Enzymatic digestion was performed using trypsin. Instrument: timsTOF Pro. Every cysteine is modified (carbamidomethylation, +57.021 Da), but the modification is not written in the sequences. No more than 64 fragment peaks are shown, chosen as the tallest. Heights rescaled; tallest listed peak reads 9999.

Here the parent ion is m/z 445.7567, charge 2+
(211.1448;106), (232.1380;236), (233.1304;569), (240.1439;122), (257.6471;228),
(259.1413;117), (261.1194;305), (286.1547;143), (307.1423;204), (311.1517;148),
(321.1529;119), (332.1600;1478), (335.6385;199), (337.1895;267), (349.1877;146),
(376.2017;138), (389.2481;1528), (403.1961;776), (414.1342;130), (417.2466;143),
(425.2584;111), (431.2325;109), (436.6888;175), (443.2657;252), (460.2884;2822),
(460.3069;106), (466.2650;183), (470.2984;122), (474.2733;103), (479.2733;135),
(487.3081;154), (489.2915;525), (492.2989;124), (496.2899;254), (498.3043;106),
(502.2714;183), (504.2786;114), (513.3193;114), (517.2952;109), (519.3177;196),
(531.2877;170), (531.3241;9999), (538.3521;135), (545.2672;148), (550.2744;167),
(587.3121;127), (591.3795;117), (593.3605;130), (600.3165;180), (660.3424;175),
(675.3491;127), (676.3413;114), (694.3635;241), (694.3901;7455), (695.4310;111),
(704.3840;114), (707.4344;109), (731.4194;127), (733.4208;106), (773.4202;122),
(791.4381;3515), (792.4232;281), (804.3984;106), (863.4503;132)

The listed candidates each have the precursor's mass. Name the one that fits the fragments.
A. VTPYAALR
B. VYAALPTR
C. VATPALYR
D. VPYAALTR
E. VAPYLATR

Option D. A count of matched b and y ions gives 1 for A, 1 for B, 1 for C, 7 for D and 3 for E.

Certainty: almost certain
Annotation: 389.2481 is y3, 460.2884 is y4, 531.3241 is y5, 694.3901 is y6, 791.4381 is y7, 431.2325 is b4, 502.2714 is b5, 259.1413 is y2-17, 443.2657 is y4-17, 513.3193 is y5-18, 773.4202 is y7-18, 474.2733 is a5, 332.1600 is internal PYA, 403.1961 is internal PYAA